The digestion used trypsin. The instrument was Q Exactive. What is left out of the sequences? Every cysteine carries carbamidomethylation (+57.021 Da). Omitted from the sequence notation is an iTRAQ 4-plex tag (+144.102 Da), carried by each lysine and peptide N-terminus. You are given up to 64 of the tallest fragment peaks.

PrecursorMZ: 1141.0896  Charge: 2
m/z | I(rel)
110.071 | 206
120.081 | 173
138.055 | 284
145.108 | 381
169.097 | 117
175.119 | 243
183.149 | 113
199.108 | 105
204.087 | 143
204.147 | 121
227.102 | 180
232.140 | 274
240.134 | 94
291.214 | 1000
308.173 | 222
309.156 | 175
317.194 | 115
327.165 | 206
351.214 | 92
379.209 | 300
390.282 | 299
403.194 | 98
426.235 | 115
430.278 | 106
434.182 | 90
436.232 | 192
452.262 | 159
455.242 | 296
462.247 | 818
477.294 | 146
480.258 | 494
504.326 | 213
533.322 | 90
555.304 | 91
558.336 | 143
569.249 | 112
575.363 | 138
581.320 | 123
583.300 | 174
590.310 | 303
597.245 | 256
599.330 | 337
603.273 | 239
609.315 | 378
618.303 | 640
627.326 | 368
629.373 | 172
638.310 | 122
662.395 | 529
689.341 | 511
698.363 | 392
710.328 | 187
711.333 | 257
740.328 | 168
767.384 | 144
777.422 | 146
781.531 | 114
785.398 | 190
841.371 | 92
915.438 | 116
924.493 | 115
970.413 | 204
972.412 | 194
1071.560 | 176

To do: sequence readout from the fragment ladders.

At charge 2+, a precursor m/z of 1141.0896 gives a neutral mass of 2280.165 Da.

Series: y; read from: C-terminus; start: water plus a proton (19.018):
y1 291.214: +272.196 = K(+144.10)
y2 390.282: +99.068 = V
y3 504.326: +114.044 = N
y4 575.363: +71.037 = A
y5 662.395: +87.032 = S
y6 777.422: +115.027 = D
y7 924.493: +147.071 = F
y8 1071.560: +147.067 = F
Remainder from the last y ion to MH+: 1209.61 = residues not identified by this step

The b series goes from the N-terminus, and its starting value is a proton (1.007):
b1 232.140: +231.133 = S with the terminal +144.10
b2 379.209: +147.069 = F
b3 480.258: +101.049 = T
b4 627.326: +147.068 = F
b5 698.363: +71.037 = A
b6 785.398: +87.035 = S

From b 785.398, y 1071.560 and the neutral mass: 425.22 = residues not identified by this step

Putting the steps together: SFTFAS{425.22}FFDSANVK. This is not a full sequence.

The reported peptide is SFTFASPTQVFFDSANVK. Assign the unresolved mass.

PTQV accounts for the 425.22 gap (calc. 425.227).
The whole peptide comes to 2280.167 Da, against 2280.165 measured.

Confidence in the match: 99%
Assigned peaks: Imm-F at 120.081; intact tag at 145.108; int PT at 199.108; a1 at 204.147; b1 at 232.140; y1 at 291.214; int PTQ-H2O at 309.156; int PTQ at 327.165; a2 at 351.214; b2 at 379.209; y2 at 390.282; int PTQV at 426.235; a3 at 452.262; b3-H2O at 462.247; b3 at 480.258; y3 at 504.326; y4-NH3 at 558.336; y4 at 575.363; a4 at 599.330; b4-H2O at 609.315; b4 at 627.326; y5 at 662.395; b5 at 698.363; b6-H2O at 767.384; y6 at 777.422; b6 at 785.398; y7 at 924.493; y8 at 1071.560